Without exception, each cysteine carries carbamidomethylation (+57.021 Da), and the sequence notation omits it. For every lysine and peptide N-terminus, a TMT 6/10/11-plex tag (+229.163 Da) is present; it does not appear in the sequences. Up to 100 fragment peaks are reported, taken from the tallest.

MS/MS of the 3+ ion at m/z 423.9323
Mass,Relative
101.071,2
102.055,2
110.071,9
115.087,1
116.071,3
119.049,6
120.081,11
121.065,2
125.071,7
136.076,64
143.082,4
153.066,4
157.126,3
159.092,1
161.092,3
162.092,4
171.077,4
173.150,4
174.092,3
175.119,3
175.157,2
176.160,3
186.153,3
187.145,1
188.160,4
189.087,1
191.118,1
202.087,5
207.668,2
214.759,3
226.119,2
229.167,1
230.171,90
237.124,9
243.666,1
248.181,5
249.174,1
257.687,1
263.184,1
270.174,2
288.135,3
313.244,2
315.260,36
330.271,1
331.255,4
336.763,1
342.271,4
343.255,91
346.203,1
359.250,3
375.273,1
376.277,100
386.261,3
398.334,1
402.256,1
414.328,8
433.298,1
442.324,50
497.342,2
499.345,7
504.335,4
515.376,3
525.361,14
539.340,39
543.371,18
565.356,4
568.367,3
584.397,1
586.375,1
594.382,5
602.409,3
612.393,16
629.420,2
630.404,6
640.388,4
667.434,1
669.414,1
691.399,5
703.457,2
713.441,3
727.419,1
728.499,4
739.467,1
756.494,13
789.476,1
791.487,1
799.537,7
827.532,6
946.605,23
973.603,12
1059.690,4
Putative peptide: IVTSTYK
Est. probability: 99%
PTMs: only the fixed ones
Chemical formula: C53[13C]8H102N10[15N]2O16
Precursor mass error: +0.4 ppm
Matched intensity: 69%
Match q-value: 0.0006
From protein: Cathepsin Z (CTSZ, Q9UBR2)
Stretches of unproven order: none
Labelled peaks: 376.28 (y_1), 539.34 (y_2), 270.17 (y_2++), 640.39 (y_3), 727.42 (y_4), 343.26 (b_1), 442.32 (b_2), 543.37 (b_3), 630.40 (b_4), 359.25 (y_1-NH3), 525.36 (b_3-H2O), 612.39 (b_4-H2O), 713.44 (b_5-H2O), 315.26 (a_1), 414.33 (a_2), 515.38 (a_3), 602.41 (a_4), 161.09 (int. TS-CO), 171.08 (int. TS-H2O), 189.09 (int. TS), 136.08 (imm Y), 230.17 (cleaved tag)

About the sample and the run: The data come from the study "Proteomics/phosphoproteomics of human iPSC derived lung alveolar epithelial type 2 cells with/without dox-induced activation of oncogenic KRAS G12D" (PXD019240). Organism: Homo sapiens. Digest: trypsin. The spectra were recorded on Q Exactive HF-X. Charge deconvolution was applied to those fragments whose charge was readable.